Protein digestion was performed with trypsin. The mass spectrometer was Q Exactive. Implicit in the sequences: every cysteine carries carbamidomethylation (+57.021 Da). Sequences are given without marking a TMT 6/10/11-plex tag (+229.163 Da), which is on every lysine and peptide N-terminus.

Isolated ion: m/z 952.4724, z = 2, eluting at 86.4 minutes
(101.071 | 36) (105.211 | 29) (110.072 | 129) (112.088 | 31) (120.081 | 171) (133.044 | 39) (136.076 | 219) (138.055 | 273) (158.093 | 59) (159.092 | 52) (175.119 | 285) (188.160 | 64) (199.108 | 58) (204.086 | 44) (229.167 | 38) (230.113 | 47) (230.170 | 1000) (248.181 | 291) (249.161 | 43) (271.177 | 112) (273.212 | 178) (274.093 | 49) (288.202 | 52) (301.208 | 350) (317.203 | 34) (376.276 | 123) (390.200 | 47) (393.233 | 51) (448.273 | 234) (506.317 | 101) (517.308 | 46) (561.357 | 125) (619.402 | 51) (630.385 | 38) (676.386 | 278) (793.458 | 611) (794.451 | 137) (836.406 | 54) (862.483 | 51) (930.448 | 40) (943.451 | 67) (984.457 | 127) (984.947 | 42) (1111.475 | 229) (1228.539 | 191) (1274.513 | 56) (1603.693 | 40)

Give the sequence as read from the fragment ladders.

The 2+ precursor ion, m/z 952.4724, has neutral mass 1902.930 Da.

In the y series, reading runs from the C-terminus and begins at water plus a proton (19.018):
y1 175.119: +156.101 = R
y2 288.202: +113.083 = L/I
y4 517.308: +229.106 = tentatively Q + T, order unknown
y5 630.385: +113.077 = L/I
y6 793.458: +163.073 = Y
y(n) 1228.539: +435.081 = residues left unassigned
How far from the last y ion to MH+? 675.40 = residues left unassigned

b series, N-terminal end first, starting from the mass of a proton (1.007):
b1 301.208: +300.201 = A with the terminal +229.16
b2 448.273: +147.065 = F
b3 561.357: +113.084 = L/I
b4 676.386: +115.029 = D
b5 836.406: +160.020 = C(+57.02)
b7 1111.475: +275.069 = tentatively C(+57.02) + D, order unknown

These singly charged ions give only part of the sequence: AFLDC[gap 275.069]YL[gap 229.106]LR. Leu and Ile weigh the same, so both are written L.

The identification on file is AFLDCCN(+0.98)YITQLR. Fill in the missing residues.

The gap of 275.069 is C(+57.02)N(+0.98), calculated 275.058.
The gap of 229.106 is TQ, calculated 229.106.
Total: 1902.917 Da calculated, 1902.930 Da from the precursor.

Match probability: 99%
What each peak is: 175.12 [y1], 288.20 [y2], 517.31 [y4], 630.39 [y5], 793.46 [y6], 1228.54 [y9], 1603.69 [y12], 301.21 [b1], 448.27 [b2], 561.36 [b3], 676.39 [b4], 836.41 [b5], 1111.48 [b7], 1274.51 [b8], 158.09 [y1-NH3], 271.18 [y2-NH3], 273.21 [a1], 943.45 [p-H2O^2], 230.11 [internal TQ], 101.07 [Imm-Q], 112.09 [Imm-R-NH3], 120.08 [Imm-F], 133.04 [Imm-C(cam)], 136.08 [Imm-Y], 230.17 [intact tag]